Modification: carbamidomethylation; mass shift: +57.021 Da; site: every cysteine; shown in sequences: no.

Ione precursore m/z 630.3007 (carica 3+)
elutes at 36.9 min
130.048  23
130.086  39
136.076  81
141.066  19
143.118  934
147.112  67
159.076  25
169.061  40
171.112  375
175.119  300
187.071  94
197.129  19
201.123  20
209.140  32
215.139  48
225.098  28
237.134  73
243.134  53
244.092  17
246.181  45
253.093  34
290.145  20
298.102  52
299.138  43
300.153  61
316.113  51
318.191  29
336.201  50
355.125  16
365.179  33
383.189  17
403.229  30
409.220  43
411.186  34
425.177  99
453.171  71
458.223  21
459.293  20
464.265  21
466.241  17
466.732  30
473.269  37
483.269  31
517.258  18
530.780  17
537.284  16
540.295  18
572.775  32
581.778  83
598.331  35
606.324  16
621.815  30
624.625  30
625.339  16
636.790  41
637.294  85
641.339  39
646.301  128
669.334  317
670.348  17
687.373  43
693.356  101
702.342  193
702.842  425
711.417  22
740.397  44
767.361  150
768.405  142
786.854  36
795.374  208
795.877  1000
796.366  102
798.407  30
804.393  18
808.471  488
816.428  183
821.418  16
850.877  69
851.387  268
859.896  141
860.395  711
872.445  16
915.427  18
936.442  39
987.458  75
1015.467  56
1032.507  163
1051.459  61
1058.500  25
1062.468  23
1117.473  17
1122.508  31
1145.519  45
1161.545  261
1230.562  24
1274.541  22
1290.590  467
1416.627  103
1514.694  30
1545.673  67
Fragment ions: [(175.12, "y1 +R"), (290.15, "y2 +D"), (403.23, "y3 +L"), (816.43, "y6 +EQR"), (1032.51, "y8 +TD"), (1161.55, "y9 +E"), (1290.59, "y10 +E"), (702.34, "y11^2 +L"), (795.37, "y13^2 +GE"), (859.90, "y14^2 +E"), (171.11, "b2 +GL"), (300.15, "b3 +E"), (1015.47, "y8-NH3"), (636.79, "y10-H2O^2"), (637.29, "y10-NH3^2"), (1514.69, "y12-H2O"), (786.85, "y13-NH3^2"), (851.39, "y14-NH3^2"), (143.12, "a2"), (624.63, "precursor-NH3^3"), (159.08, "int EG-CO"), (169.06, "int EG-H2O"), (187.07, "int EG"), (215.14, "int LE-CO"), (243.13, "int LE"), (298.10, "int EGE-H2O"), (316.11, "int EGE")]
First choice: GLEGELEETDEQRLDR
Match probability: 0.99
PTMs: none
Molecular formula: C76H125N23O33
Calculated monoisotopic mass: 1887.8810 Da
Error: -0.4 ppm
From protein: Splicing factor YJU2 (SMACR_08366, A0A8S8ZSV8)
Protein positions: 117-132
Looks chimeric with: HVVFGEVADDQSM[+15.9949]NVVK [z=3] - y1 147.11, b2 237.13, y2 246.18, b3 336.20, y4 459.29, b4 483.27, b5 540.30, y5 606.32, b6 669.33, y6 693.36, b7 768.41, y7 821.42, y8 936.44, y10 1122.51

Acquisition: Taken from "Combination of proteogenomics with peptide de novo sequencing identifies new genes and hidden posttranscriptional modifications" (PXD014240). Sample from Sordaria macrospora. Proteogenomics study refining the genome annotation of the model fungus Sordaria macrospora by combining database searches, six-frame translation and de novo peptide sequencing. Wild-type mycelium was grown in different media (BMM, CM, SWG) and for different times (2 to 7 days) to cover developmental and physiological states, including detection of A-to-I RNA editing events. Conditions of this sample: strain: R19027 (wild type); genotype: wild type; genome: PRJNA391581; material: mycelium; time: 7 days; medium: BMM liquid medium; method: trypsin digestion, pH 8. Proteins were proteolysed with trypsin.